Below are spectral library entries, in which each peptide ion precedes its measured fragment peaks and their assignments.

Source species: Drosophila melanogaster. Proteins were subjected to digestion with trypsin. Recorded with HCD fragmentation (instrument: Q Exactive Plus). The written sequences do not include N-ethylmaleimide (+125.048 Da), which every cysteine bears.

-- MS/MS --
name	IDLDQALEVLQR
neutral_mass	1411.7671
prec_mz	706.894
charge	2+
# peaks
101.072 (295) immonium Q | 102.056 (147) immonium E | 110.072 (400) | 120.081 (999) | 129.103 (530)
130.087 (153) | 136.076 (678) | 137.117 (342) | 143.118 (158) | 147.113 (254)
155.127 (115) | 157.134 (133) | 159.092 (187) | 162.092 (119) | 171.113 (150)
173.092 (126) | 173.129 (127) | 175.119 (290) y1 | 183.113 (146) | 185.128 (177)
185.165 (149) | 197.129 (114) | 199.181 (156) | 200.140 (157) | 201.087 (125)
201.124 (332) a2 | 204.135 (150) | 207.113 (155) | 217.097 (228) | 228.134 (152)
229.119 (710) b2 | 233.165 (118) | 235.108 (115) | 244.093 (164) | 251.176 (125)
271.177 (118) | 284.197 (193) | 288.135 (256) | 294.182 (140) | 303.178 (218) y2
304.130 (354) | 306.146 (150) | 342.203 (134) b3 | 357.178 (124) internal LDQ | 416.262 (345) y3
417.214 (142) | 437.260 (143) | 457.230 (137) b4 | 515.330 (290) y4 | 543.242 (134)
644.373 (492) y5 | 656.326 (133) b6 | 722.337 (175) | 732.404 (135) | 757.457 (646) y6
828.495 (625) y7 | 879.475 (117) | 924.933 (117) | 956.555 (310) y8 | 993.516 (269)
997.462 (197) | 1018.503 (131) | 1071.581 (426) y9 | 1184.667 (167) y10
Certainty: 99%

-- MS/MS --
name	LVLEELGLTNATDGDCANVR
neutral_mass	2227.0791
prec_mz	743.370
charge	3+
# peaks
171.113 (84) internal LG | 171.150 (71) | 175.119 (169) y1 | 185.128 (94) | 185.165 (781) a2
197.129 (67) internal LT-H2O | 199.181 (131) | 201.124 (78) | 207.113 (83) | 213.088 (76)
213.160 (671) b2 | 215.139 (243) internal LT | 216.098 (148) internal TN | 217.083 (79) internal TD | 227.176 (188)
228.135 (96) | 235.108 (105) | 243.134 (287) internal LE | 274.188 (78) y2 | 276.156 (68)
287.135 (70) internal TNA | 326.244 (145) b3 | 352.133 (91) | 372.177 (210) internal LEE | 388.231 (126) y3
455.287 (91) b4 | 459.269 (220) y4 | 462.280 (72) | 471.249 (88) internal VLEE | 475.782 (83)
485.261 (99) internal LEEL | 542.284 (67) | 584.331 (156) b5 | 586.370 (104) | 641.353 (79)
655.368 (79) | 687.326 (451) y5 | 697.415 (122) b6 | 701.979 (69) | 707.987 (80)
754.437 (277) b7 | 802.351 (205) y6 | 859.374 (902) y7 | 867.519 (160) b8 | 892.437 (80)
914.454 (68) | 923.555 (89) | 941.498 (147) | 950.559 (100) b9-H2O | 974.402 (999) y8
992.505 (87) | 1019.560 (76) | 1020.558 (107) | 1032.555 (118) | 1057.431 (91) y9-H2O
1075.449 (789) y9 | 1128.473 (112) y10-H2O | 1146.487 (155) y10 | 1153.656 (81) b11 | 1160.610 (75)
1242.522 (97) y11-H2O | 1260.533 (110) y11 | 1343.568 (97) y12-H2O | 1361.576 (68) y12
Certainty: 99%

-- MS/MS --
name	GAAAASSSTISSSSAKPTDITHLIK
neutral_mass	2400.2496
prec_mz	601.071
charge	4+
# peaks
169.097 (46) | 175.071 (77) internal SS | 183.113 (39) internal IS-H2O | 187.144 (63) y3²⁺ | 197.165 (72)
200.103 (450) b3 | 200.139 (58) internal AK | 201.123 (67) internal IS | 212.103 (38) | 214.119 (51) internal AAA
225.160 (46) | 226.119 (99) | 228.098 (60) | 229.118 (40) internal DI | 243.145 (128) a4
244.093 (52) | 258.109 (46) | 271.140 (256) b4 | 297.156 (72) | 299.135 (57)
314.182 (77) a5 | 327.130 (43) | 342.177 (103) b5 | 345.140 (66) | 440.214 (42)
458.225 (41) | 461.744 (42) | 487.263 (39) | 519.305 (55) y9²⁺ | 561.802 (240)
579.257 (55) | 591.303 (91) | 594.277 (77) | 594.332 (54) | 595.649 (48)
602.821 (72) | 611.388 (40) y5 | 628.671 (39) | 646.351 (91) | 662.386 (71) y12²⁺
663.341 (58) | 666.366 (45) | 668.301 (59) | 675.360 (50) | 676.364 (72)
686.312 (51) b9-H2O | 705.902 (144) y13²⁺ | 719.881 (67) | 724.472 (51) y6 | 736.817 (39)
749.417 (297) y14²⁺ | 783.928 (56) y15-H2O²⁺ | 786.352 (41) | 790.868 (117) | 792.933 (999) y15²⁺
849.475 (317) y16²⁺ | 891.496 (42) | 892.967 (37) | 899.999 (223) y17²⁺ | 943.516 (269) y18²⁺
987.031 (189) y19²⁺ | 1030.547 (183) y20²⁺ | 1037.600 (327) y9 | 1066.066 (50) y21²⁺
Certainty: 99%

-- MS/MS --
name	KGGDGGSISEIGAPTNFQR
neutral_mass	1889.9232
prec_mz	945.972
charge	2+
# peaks
175.119 (256) y1 | 236.613 (74) | 261.156 (77) | 303.177 (77) y2 | 358.172 (746) b4
472.214 (91) b6 | 559.247 (146) b7 | 575.257 (117) | 575.747 (254) | 618.291 (101)
631.797 (77) | 632.292 (200) | 649.332 (149) | 672.331 (358) b8 | 673.323 (74)
681.824 (107) | 720.410 (66) | 736.362 (88) | 757.034 (89) | 759.363 (108) b9
762.390 (921) y6 | 765.384 (119) | 831.436 (133) | 833.428 (192) y7 | 859.424 (66)
881.486 (127) | 881.922 (266) y18²⁺ | 888.403 (273) b10 | 890.449 (925) y8 | 917.489 (149)
920.328 (90) | 923.965 (72) | 924.447 (158) | 927.446 (81) | 928.459 (191)
929.946 (74) | 931.944 (80) | 936.487 (88) | 936.970 (781) precursor-H2O²⁺ | 937.466 (999) precursor-H2O²⁺ iso1
938.950 (251) | 939.437 (157) | 983.477 (102) b11-H2O | 995.486 (80) | 1001.491 (466) b11
1003.534 (416) y9 | 1023.511 (72) | 1039.004 (122) | 1058.503 (89) b12 | 1082.522 (113)
1129.551 (461) b13 | 1132.576 (200) y10 | 1139.544 (128) | 1150.485 (76) | 1213.061 (90)
1219.608 (537) y11 | 1233.642 (194) | 1262.592 (78) | 1263.572 (101) | 1332.694 (136) y12
1419.713 (80) y13 | 1476.737 (69) y14 | 1533.769 (531) y15 | 1762.845 (120) y18
Certainty: 99%

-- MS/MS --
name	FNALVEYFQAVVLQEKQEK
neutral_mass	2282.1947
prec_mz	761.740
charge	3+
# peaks
159.077 (205) | 159.092 (246) | 175.119 (150) | 185.128 (286) | 185.165 (240)
201.124 (506) | 211.108 (168) | 213.160 (189) | 215.139 (205) | 217.097 (246)
229.119 (399) | 233.165 (161) | 240.135 (171) | 243.134 (243) | 245.092 (204) b2-NH3
261.160 (300) | 262.119 (999) b2 | 273.120 (238) | 289.154 (267) | 299.172 (235) internal NAL
326.135 (297) | 333.156 (892) b3 | 344.145 (499) | 401.219 (399) | 473.171 (178)
486.229 (171) | 534.230 (146) | 572.239 (195) | 710.347 (333) | 723.902 (181) y12²⁺
724.405 (181) y12²⁺ iso1 | 743.365 (294) | 763.401 (390) | 772.453 (245) | 789.410 (183) y6
805.435 (335) y13²⁺ | 821.987 (206) | 823.432 (352) | 851.429 (153) | 861.890 (162)
869.956 (542) y14²⁺ | 902.497 (369) y7 | 914.527 (178) | 915.020 (651) | 919.490 (856) y15²⁺
936.518 (653) | 964.511 (205) | 971.567 (177) | 976.030 (420) y16²⁺ | 1001.564 (436) y8
1011.552 (408) y17²⁺ | 1023.510 (170) | 1029.077 (285) | 1058.510 (150) | 1072.594 (204)
1100.640 (349) y9 | 1101.645 (500) | 1111.580 (196) | 1121.538 (166) | 1122.630 (236)
1159.693 (168) | 1171.676 (284) y10 | 1223.668 (175) | 1299.729 (195) y11
Certainty: 99%

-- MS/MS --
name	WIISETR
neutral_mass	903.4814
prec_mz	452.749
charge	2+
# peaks
63.210 (132) | 67.258 (42) | 69.071 (31) | 70.066 (135) | 72.082 (115)
84.045 (34) immonium E-H2O | 84.082 (95) | 86.097 (999) immonium L/I | 102.056 (33) immonium E | 110.072 (90)
114.092 (49) | 120.081 (36) | 129.103 (41) | 130.065 (49) | 130.086 (46)
131.118 (117) | 132.081 (58) | 136.076 (64) | 147.113 (81) | 155.127 (29)
159.092 (195) immonium W | 170.060 (157) | 171.113 (25) | 175.119 (85) y1 | 187.087 (53)
193.097 (26) | 198.128 (24) | 200.144 (60) | 201.124 (31) internal IS | 211.108 (23)
225.124 (70) | 226.119 (27) | 227.155 (53) | 242.150 (157) | 251.150 (44)
255.149 (196) | 258.109 (38) | 259.111 (110) | 266.666 (40) | 272.176 (680) a2
276.167 (123) y2 | 283.144 (56) | 300.171 (173) b2 | 340.162 (27) | 371.193 (31)
373.696 (26) | 386.212 (46) | 405.210 (26) y3 | 430.238 (47) | 444.236 (72) precursor-NH3²⁺
465.247 (29) | 472.277 (26) | 492.242 (222) y4 | 519.165 (74) | 532.325 (230)
547.296 (23) | 605.326 (799) y5 | 618.335 (73) | 643.355 (29) | 661.368 (173)
718.409 (148) y6 | 773.411 (36) | 789.424 (44) | 793.503 (40)
Certainty: 99%